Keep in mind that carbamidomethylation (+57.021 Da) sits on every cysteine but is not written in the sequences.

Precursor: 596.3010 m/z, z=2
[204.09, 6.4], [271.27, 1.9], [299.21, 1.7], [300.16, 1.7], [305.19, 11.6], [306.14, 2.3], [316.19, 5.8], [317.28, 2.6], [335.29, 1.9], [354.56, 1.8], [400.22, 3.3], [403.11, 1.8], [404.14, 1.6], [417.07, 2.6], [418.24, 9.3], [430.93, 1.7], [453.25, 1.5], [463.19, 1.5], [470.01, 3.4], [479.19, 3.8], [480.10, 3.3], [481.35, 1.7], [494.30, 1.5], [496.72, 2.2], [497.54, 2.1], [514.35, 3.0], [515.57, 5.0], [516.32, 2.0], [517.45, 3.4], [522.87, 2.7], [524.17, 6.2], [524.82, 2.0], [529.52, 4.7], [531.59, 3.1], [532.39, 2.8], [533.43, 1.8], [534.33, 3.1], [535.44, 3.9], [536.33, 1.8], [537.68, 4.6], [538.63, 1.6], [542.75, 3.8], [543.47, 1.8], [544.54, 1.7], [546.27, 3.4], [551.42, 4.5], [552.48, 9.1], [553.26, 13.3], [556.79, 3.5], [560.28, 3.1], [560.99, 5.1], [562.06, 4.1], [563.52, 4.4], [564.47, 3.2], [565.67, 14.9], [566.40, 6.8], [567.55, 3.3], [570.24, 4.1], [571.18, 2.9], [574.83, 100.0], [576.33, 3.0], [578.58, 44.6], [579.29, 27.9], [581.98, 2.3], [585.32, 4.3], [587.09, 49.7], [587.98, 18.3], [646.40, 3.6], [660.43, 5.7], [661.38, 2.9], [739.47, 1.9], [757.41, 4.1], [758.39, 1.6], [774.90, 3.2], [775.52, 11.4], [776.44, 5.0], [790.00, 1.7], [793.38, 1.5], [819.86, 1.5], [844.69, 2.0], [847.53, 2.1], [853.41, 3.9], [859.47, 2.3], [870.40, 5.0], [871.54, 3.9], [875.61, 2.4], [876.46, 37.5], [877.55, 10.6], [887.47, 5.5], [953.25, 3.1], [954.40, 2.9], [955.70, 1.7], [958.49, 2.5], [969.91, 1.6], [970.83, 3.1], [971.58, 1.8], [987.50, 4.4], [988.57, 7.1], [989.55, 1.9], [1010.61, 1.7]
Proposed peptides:
1. [Carbamyl]-SGKTDNQLTGK, probability 55%
2. SGK[Carbamyl]TDNQLTGK, probability 35%
Protein: Aspartate carbamoyltransferase catalytic subunit (pyrB, P05654)
Position in protein: 27-37
Organism: Bacillus subtilis
Measured neutral mass: 1190.587 Da
Annotated peaks (top candidate):
- 204.09: y2+
- 305.19: y3+
- 418.24: y4+
- 546.27: y5+
- 660.43: y6+
- 775.52: y7+
- 876.46: y8+
- 316.19: b3+
- 646.40: b6+
- 887.47: b8+
- 988.57: b9+
- 987.50: y9-NH3+
- 870.40: b8-NH3+
- 587.09: p-H2O++
- 661.38: y6+ 13C
- 776.44: y7+ 13C
- 877.55: y8+ 13C
- 989.55: b9+ 13C

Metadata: Source organism: Bacillus subtilis subsp. subtilis str. 168. Conditions of this sample: strain: 168 trp+; material: cells; extract: Lys-C digest; method: LTQ Orbitrap Elite, CID. Fragmentation by CID. Fragment tolerance: 0.5 m/z.